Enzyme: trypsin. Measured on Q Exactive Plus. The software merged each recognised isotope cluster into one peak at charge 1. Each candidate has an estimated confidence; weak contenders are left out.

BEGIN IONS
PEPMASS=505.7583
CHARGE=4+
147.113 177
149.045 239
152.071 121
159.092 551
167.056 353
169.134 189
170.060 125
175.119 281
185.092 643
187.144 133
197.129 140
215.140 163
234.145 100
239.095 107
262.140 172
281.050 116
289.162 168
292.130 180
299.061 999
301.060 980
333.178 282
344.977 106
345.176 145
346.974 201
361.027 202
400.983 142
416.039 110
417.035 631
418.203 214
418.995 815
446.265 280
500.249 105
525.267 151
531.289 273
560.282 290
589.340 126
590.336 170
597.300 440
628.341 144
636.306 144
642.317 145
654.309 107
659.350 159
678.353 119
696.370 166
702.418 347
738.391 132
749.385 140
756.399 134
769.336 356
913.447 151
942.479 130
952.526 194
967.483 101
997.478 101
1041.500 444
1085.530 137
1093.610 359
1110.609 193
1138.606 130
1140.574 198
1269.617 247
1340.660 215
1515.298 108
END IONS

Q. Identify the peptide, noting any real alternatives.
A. LRDDKQPVWLDEYQSK
Est. probability: 99%

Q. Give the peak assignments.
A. 159.09 is imm W; 769.34 is y6; 952.53 is b8; 1110.61 is a9; 147.11 is y1; 525.27 is y4; 345.18 is y3-NH3; 628.34 is b5; 756.40 is b6; 738.39 is b6-H2O; 1138.61 is b9; 654.31 is y5; 500.25 is b4; 234.15 is y2

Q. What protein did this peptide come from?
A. NADH-quinone oxidoreductase subunit F (DN595_02430, A0AB37VNU4), residues 17 to 32 (not unique: other genes encoding it, 1).